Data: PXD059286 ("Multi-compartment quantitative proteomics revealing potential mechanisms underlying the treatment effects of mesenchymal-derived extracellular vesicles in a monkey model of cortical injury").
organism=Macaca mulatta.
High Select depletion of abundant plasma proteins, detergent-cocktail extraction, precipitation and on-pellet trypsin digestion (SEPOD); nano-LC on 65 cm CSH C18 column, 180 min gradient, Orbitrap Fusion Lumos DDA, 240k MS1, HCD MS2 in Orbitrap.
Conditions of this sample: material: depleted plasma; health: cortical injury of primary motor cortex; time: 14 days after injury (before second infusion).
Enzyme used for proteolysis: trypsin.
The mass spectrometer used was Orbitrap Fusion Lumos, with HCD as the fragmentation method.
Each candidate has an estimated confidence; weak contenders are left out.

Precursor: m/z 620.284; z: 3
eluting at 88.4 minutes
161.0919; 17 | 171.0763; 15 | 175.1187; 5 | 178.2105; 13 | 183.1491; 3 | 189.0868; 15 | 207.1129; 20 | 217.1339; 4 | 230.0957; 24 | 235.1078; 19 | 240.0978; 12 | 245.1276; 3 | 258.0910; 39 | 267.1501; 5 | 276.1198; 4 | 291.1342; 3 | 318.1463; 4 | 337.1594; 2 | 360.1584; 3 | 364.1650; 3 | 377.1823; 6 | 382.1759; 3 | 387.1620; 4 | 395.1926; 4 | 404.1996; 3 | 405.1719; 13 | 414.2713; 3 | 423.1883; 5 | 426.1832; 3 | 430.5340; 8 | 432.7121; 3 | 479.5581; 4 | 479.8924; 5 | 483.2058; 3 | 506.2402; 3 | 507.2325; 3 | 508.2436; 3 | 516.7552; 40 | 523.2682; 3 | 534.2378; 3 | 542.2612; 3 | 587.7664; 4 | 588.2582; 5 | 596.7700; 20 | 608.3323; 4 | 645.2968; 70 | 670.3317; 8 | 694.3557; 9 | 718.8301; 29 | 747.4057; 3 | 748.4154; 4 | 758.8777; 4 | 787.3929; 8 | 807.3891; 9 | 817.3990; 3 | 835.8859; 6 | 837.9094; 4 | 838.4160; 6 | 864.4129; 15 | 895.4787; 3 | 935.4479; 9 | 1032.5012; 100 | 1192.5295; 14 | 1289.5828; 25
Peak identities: y1 = 175.1187, y4 = 523.2682, y5 = 670.3317, y6 = 807.3891, y6²⁺ = 404.1996, y7 = 864.4129, y7²⁺ = 432.7121, y8 = 935.4479, y9 = 1032.5012, y9²⁺ = 516.7552, y10 = 1192.5295, y10²⁺ = 596.7700, y11 = 1289.5828, y11²⁺ = 645.2968, y12²⁺ = 718.8301, y14²⁺ = 835.8859, b2 = 189.0868, b3 = 276.1198, b4 = 423.1883, y4-NH3 = 506.2402, y6-H2O²⁺ = 395.1926, y9-NH3²⁺ = 508.2436, y10-H2O²⁺ = 587.7664, y10-NH3²⁺ = 588.2582, b2-H2O = 171.0763, a2 = 161.0919, int. SF-CO = 207.1129, int. FP-CO = 217.1339, int. PC[Carbamidomethyl]-CO = 230.0957, int. SF = 235.1078, int. FP = 245.1276, int. PC[Carbamidomethyl] = 258.0910, int. SFF-H2O = 364.1650, int. SFF = 382.1759, int. PC[Carbamidomethyl]PA = 426.1832, int. PC[Carbamidomethyl]PAG = 483.2058
Top hit: STSFFPC[Carbamidomethyl]PAGHFNSFR (99%)
PTMs: carbamidomethylation on C7; Formula: C85H115N23O23S; Monoisotopic mass: 1857.8257 Da; Backbone bonds with an ion: 12 of 15; Measured neutral mass: 1857.830 Da; Order taken from the database: S1-T2, N13-F15